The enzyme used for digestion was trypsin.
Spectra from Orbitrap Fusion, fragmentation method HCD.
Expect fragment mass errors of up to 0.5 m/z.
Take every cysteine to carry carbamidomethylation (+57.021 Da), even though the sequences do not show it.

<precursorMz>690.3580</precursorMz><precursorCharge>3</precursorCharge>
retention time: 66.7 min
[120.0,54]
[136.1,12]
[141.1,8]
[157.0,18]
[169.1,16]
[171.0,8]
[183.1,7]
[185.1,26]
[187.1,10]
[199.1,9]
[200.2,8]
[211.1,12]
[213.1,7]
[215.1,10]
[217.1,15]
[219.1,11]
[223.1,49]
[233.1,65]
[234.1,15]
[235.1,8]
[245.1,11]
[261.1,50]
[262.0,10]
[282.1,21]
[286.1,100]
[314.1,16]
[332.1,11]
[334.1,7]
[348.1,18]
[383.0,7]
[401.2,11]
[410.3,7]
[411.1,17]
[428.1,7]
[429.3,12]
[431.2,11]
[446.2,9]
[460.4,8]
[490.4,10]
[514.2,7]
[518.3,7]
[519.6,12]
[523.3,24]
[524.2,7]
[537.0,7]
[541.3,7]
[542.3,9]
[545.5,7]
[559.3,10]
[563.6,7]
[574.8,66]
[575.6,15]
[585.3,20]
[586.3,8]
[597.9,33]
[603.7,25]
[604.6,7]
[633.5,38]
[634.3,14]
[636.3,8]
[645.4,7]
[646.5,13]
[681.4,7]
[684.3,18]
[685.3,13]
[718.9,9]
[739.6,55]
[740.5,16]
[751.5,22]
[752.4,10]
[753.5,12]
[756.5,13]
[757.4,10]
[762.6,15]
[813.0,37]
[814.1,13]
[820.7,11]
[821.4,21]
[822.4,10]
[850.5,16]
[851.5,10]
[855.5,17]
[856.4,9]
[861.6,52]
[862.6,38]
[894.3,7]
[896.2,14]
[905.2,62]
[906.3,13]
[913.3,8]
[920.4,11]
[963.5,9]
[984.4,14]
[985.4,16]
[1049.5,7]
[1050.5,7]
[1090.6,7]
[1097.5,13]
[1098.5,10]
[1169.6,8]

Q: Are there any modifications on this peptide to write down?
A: Yes. To report: a heavy SILAC label on R18.

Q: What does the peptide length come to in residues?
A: It contains 18 residues.

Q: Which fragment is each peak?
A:
  185.1 y1 +R(+10)
  286.1 y2 +T
  401.2 y3 +D
  514.2 y4 +L
  585.3 y5 +A
  684.3 y6 +V
  821.4 y7 +H
  411.1 y7²⁺
  920.4 y8 +V
  1049.5 y9 +E
  646.5 y11²⁺ +LE
  739.6 y13²⁺ +GE
  813.0 y14²⁺ +F
  861.6 y15²⁺ +P
  574.8 y15³⁺
  905.2 y16²⁺ +S
  261.1 b2 +LF
  348.1 b3 +S
  383.0 y3-H2O
  233.1 a2
  120.0 immonium F
  586.3 y5 iso1
  822.4 y7 iso1

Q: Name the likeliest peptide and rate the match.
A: LFSPFGELEEVHVALDTR(+10)
ID confidence: 99%

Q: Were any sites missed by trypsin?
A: No.